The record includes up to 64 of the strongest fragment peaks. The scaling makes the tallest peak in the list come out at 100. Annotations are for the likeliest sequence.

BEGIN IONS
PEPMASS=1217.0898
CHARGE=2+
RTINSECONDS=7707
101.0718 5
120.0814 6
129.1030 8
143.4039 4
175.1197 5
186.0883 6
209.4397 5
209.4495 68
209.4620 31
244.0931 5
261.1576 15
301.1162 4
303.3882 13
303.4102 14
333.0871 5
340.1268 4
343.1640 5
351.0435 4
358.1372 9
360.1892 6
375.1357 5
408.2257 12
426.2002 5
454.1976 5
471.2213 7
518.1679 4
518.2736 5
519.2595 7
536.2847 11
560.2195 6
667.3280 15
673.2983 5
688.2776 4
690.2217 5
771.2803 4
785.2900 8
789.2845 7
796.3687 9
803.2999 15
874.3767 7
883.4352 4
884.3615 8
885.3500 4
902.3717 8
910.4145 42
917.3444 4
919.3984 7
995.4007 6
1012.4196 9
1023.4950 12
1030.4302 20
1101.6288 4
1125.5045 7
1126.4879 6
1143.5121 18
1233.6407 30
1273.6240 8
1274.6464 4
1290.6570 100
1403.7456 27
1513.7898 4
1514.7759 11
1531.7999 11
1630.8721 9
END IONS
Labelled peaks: 101.0718 [immonium Q], 120.0814 [immonium F], 129.1030 [y_1-H2O], 186.0883 [GQ internal], 244.0931 [NE internal], 261.1576 [y_2], 301.1162 [DGQ internal], 333.0871 [GC[Carbamidomethyl]D internal], 343.1640 [b_4], 358.1372 [GDGQ internal], 375.1357 [C[Carbamidomethyl]DV internal], 408.2257 [y_3], 454.1976 [b_5-NH3], 471.2213 [b_5], 518.2736 [y_4-H2O], 519.2595 [y_4-NH3], 536.2847 [y_4], 667.3280 [y_5], 688.2776 [b_7], 785.2900 [b_8-H2O], 796.3687 [y_6], 803.2999 [b_8], 874.3767 [a_9], 884.3615 [b_9-H2O], 885.3500 [b_9-NH3], 902.3717 [b_9], 910.4145 [y_7], 1012.4196 [b_10-H2O], 1023.4950 [y_8], 1030.4302 [b_10], 1125.5045 [b_11-H2O], 1126.4879 [b_11-NH3], 1143.5121 [b_11], 1233.6407 [y_10], 1273.6240 [y_11-NH3], 1290.6570 [y_11], 1403.7456 [y_12], 1513.7898 [y_13-H2O], 1514.7759 [y_13-NH3], 1531.7999 [y_13], 1630.8721 [y_14]
Match: IGDGQGC[Carbamidomethyl]DVQIGPLINEMQFNK
Probability: 99%
Mods: carbamidomethylation on C7
Matched intensity: 71%
Organism: Drosophila melanogaster
Observed mass: 2432.165 Da
Order not shown by the fragments: I1-G4, G6-C7, P13-L14, N21-K22

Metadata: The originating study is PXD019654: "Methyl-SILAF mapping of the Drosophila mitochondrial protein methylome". Sample from Drosophila melanogaster. Proteins were cut into peptides with trypsin. Fragmentation was done with HCD.